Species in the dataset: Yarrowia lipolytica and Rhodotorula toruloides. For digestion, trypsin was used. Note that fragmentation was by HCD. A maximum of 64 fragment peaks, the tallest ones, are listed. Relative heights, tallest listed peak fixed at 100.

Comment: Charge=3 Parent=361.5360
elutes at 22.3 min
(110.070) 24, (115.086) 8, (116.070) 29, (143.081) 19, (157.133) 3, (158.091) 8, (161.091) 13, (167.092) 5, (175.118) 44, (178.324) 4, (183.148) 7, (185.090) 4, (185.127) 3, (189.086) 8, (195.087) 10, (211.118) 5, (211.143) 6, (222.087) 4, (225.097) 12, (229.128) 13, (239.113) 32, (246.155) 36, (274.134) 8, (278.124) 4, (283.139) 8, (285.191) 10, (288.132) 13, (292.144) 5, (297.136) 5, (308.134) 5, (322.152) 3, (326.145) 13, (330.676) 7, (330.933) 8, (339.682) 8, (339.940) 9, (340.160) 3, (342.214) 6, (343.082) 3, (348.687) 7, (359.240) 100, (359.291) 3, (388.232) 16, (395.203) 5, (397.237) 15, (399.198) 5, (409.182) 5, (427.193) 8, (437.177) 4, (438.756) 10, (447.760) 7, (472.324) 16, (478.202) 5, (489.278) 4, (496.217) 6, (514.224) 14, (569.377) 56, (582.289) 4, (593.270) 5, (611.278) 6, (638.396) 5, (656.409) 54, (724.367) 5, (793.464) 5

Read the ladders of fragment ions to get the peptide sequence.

Taking the precursor at m/z 361.5360 with its charge of 3+, we get a neutral mass of 1081.586 Da.

Reading from the C-terminal end, the y series starts at water plus a proton (19.018):
y1 175.118: +156.100 = R
y2 246.155: +71.037 = A
y3 359.240: +113.085 = L/I
y4 472.324: +113.084 = L/I
y5 569.377: +97.053 = P
y6 656.409: +87.032 = S
y7 793.464: +137.055 = H
Intact peptide (MH+) less the final y ion: 289.13 = unidentified residues

Starting from a proton (1.007), the b series reads from the N-terminus:
b2 189.086: +188.079 = a gap that may be G + M, or S + T (this step gives no order)
b4 427.193: +238.107 = a gap that may be H + T (this step gives no order)
b5 514.224: +87.031 = S
b6 611.278: +97.054 = P
b7 724.367: +113.089 = L/I
Last b ion to MH+ minus water: 340.22 = unidentified residues

Across the two ladders, b 189.086 to the complement of y 793.464: 101.05 = T

Together the steps give [gap 188.079]THSPLLAR, with each open stretch written as its mass. L stands for leucine or isoleucine, which have the same mass.

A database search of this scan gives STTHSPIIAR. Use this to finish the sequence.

Gap 188.079 -> ST (188.080)
Its calculated mass is 1081.588 Da, and the precursor gives 1081.586.

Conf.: 0.99
Fragment matches: 359.240 is y3+, 569.377 is y5+, 656.409 is y6+, 175.118 is y1+, 246.155 is y2+, 239.113 is internal TH, 110.070 is immonium H, 472.324 is y4+, 388.232 is y7-H2O++, 397.237 is y7++, 514.224 is b5+, 161.091 is a2+, 326.145 is internal THS, 229.128 is y2-NH3+, 225.097 is internal HS, 285.191 is y5++, 438.756 is y8-H2O++, 189.086 is b2+, 158.091 is y1-NH3+, 427.193 is b4+, 183.148 is internal PI-CO, 447.760 is y8++, 342.214 is y3-NH3+, 496.217 is b5-H2O+, 611.278 is b6+, 211.143 is internal PI, 409.182 is b4-H2O+, 638.396 is y6-H2O+, 297.136 is b6-H2O++, 793.464 is y7+, 724.367 is b7+, 593.270 is b6-H2O+, 211.118 is internal TH-CO, 399.198 is a4+, 308.134 is internal THS-H2O, 489.278 is y9-H2O++, 185.090 is internal SP, 185.127 is internal IA, 340.160 is internal TTH, 157.133 is internal IA-CO, 322.152 is internal HSP